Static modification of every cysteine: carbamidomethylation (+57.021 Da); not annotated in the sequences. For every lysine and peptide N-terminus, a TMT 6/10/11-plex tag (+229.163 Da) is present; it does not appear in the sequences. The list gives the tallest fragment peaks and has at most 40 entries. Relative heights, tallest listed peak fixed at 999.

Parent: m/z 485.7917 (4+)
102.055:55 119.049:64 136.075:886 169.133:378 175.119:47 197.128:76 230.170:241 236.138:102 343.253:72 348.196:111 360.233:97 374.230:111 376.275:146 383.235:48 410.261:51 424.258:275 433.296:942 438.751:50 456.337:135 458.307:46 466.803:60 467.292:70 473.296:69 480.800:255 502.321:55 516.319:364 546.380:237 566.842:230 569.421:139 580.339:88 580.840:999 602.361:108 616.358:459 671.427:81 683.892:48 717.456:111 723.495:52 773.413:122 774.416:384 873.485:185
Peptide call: MKEIAEAYLGK, firm, 99%
Elemental formula: C80[13C]12H153N16[15N]3O23S
Precursor mass error: -2.3 ppm
Intensity explained: 61%
Backbone bonds with an ion: 8 of 10
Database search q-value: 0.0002
Protein match: Heat shock cognate 71 kDa protein (Hspa8, P63017)
Residues: 127-137
Protein's organism: Mus musculus
Observed mass: 1939.138 Da
Fragment ions:
ion	m/z
b6(2+)	580.840
y2	433.296
immonium Y	136.075
b7(2+)	616.358
b5(2+)	516.319
b3(2+)	424.258
b4(2+)	480.800
cleaved tag	230.170
y3	546.380
y1	376.275
internal KEIA	671.427
immonium E	102.055

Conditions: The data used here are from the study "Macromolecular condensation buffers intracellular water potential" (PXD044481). Sample organism: Mus musculus. Recorded for this sample: material: primary lung fibroblasts; tmt channels: control, hypoosmotic, hyperosmotic, low temperature, high temperature (duplicates) mixed in one run. The proteins had been digested by trypsin. Mass spectrometer: Q Exactive. Fragmentation method: HCD.